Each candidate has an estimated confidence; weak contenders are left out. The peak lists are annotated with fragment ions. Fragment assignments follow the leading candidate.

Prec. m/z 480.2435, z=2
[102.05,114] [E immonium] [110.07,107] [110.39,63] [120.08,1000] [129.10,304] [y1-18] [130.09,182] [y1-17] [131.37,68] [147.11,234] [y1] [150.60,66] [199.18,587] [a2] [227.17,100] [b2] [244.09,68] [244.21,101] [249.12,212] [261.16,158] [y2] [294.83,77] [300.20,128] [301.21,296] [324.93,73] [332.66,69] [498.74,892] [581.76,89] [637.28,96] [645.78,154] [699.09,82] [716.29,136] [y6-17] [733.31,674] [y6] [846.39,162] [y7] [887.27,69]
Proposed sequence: LINENDNK - almost certain
Cleavages seen: 4 of 7 | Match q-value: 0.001 | Neutral mass: 958.472 Da | Order not fixed by the main ion series: N3-D6

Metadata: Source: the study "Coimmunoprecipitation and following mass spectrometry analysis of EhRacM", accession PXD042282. Sample: Entamoeba histolytica HM-1:IMSS. Sample conditions: strain: HM-1:IMSS; material: trophozoites; genotype: HA-EhRacM overexpression; treatment: DSP crosslinking; medium: BIS medium; extract: anti-HA co-immunoprecipitation eluate. Enzyme used for proteolysis: trypsin. The spectra were recorded on Orbitrap Fusion Lumos.